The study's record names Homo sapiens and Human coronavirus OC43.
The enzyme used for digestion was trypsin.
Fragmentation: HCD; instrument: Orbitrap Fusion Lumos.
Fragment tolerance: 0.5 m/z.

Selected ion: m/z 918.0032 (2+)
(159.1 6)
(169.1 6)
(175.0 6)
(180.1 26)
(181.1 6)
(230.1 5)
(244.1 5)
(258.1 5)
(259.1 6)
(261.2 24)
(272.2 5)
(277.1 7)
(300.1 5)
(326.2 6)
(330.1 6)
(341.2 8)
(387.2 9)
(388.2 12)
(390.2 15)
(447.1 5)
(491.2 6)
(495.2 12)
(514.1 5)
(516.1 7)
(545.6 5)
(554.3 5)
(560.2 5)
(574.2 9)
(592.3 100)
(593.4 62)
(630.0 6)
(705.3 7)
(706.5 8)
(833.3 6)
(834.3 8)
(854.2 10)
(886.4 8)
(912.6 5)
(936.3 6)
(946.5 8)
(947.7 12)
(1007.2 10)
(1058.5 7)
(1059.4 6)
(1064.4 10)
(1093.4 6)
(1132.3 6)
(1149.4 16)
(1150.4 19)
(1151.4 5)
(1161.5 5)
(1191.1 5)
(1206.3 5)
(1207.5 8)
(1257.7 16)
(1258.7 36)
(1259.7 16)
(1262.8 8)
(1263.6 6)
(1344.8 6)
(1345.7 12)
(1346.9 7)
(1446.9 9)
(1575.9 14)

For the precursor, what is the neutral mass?
Computed: 1833.992 Da. Method: (m/z − 1.00728) × 2.

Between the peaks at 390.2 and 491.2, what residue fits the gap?
The residue mass of threonine (T) is 101.0, which matches the gap of 101.0.

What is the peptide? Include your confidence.
IM(+15.99)ETSPTLLQIPPGPPK
How sure: 0.99

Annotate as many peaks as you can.
- 244.1: y2 +PK
- 341.2: y3 +P
- 495.2: y5 +PG
- 592.3: y6 +P
- 705.3: y7 +I
- 833.3: y8 +Q
- 946.5: y9 +L
- 1257.7: y12 +PTL
- 1344.8: y13 +S
- 261.2: b2 +IM(+15.99)
- 390.2: b3 +E
- 491.2: b4 +T
- 574.2: y6-H2O
- 560.2: b5-H2O

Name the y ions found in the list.
y2, y3, y5, y6, y7, y8, y9, y12 and y13.

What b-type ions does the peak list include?
b2, b3 and b4.

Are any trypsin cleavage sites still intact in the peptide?
Count: 0.